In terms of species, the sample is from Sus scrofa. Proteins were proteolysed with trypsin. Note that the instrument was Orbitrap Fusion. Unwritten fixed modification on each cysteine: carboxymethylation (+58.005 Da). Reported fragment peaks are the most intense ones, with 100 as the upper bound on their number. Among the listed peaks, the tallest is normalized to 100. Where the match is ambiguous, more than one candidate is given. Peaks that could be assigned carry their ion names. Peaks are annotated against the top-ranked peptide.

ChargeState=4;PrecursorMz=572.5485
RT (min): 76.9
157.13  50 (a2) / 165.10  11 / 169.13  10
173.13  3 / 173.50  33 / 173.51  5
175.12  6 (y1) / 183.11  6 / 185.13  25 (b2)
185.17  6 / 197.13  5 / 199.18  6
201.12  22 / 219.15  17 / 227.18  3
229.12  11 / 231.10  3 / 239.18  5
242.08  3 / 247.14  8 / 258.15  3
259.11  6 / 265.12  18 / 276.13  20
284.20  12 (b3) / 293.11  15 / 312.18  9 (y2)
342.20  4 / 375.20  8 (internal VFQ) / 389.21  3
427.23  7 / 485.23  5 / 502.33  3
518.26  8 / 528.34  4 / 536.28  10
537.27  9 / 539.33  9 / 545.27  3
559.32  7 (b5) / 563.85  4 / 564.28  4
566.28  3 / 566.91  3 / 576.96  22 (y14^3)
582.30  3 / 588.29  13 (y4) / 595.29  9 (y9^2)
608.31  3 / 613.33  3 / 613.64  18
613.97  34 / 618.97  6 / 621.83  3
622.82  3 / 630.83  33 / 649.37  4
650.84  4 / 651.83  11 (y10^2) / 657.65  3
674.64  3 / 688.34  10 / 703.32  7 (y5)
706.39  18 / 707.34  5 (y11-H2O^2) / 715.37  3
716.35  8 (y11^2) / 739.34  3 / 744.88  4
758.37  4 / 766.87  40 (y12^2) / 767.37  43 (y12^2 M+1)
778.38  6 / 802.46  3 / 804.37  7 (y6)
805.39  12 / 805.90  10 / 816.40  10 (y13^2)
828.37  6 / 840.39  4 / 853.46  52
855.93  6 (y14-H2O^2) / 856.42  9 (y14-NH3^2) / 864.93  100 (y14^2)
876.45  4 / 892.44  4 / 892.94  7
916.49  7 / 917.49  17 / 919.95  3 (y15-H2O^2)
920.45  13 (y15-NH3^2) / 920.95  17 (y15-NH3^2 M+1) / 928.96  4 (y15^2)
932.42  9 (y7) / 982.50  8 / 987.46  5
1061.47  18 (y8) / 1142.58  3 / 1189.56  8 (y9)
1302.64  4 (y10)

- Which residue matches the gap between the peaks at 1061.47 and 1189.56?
  The interval measures 128.09 and matches lysine (K), residue mass 128.09.

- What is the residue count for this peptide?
  Its length is 19 residues.

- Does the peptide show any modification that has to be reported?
  No reportable modification.

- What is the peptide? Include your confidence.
  ALVFQPVTELKEQTDFEHR
Assignment confidence: 99%
Apparently also in the isolation window: YEFGIFNQK, 2+, precursor 573.28. Ions: b2 (293.11), y3 (389.21), y4 (536.28), y5 (649.37), y6 (706.39), y7 (853.46), y8 (982.50)